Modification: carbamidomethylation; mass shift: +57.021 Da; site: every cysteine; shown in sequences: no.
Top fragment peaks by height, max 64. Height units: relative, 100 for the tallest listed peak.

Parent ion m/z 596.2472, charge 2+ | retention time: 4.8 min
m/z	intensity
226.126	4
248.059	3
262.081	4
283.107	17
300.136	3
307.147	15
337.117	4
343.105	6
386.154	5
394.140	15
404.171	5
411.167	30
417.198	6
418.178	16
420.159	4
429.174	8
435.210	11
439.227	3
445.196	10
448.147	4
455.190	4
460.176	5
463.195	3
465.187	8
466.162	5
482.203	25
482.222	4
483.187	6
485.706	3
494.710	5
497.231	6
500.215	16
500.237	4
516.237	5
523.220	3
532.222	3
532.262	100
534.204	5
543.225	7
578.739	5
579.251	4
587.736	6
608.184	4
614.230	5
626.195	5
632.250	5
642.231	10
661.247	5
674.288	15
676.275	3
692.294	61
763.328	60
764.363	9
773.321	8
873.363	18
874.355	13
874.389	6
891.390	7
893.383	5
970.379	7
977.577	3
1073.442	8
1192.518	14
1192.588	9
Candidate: EGNQACPQCK
Confidence: 0.99
Runners-up: none
PTMs: only the fixed ones; Elemental formula: C45H74N16O18S2; Calculated monoisotopic mass: 1190.4808 Da; Error: -0.8 ppm; Intensity explained: 62%; Bond coverage: 6 of 9; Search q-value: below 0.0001; Neutral mass: 1190.480 Da; Stretches of unproven order: E1-N3, C9-K10
Explained peaks: 283.11 [b3-H2O], 300.14 [internal GNQ], 307.15 [y2], 386.15 [internal CPQ], 411.17 [b4-H2O], 417.20 [y3-H2O], 418.18 [y3-NH3], 429.17 [b4], 435.21 [y3], 482.20 [b5-H2O], 483.19 [b5-NH3], 494.71 [y8-NH3++], 500.22 [b5], 523.22 [y9-NH3++], 532.26 [y4], 587.74 [precursor-NH3++], 642.23 [b6-H2O], 692.29 [y5], 763.33 [y6], 874.36 [y7-NH3], 891.39 [y7]

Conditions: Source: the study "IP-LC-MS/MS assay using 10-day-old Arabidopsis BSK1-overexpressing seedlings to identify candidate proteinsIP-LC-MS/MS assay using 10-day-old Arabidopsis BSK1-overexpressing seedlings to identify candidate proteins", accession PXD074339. The sample was obtained from Arabidopsis thaliana. Sample conditions: material: seedlings; time: 10 days; extract: anti-GFP immunoprecipitation. The proteins were cleaved with trypsin. The peptide ions were fragmented by CID; the mass spectrometer was timsTOF Pro.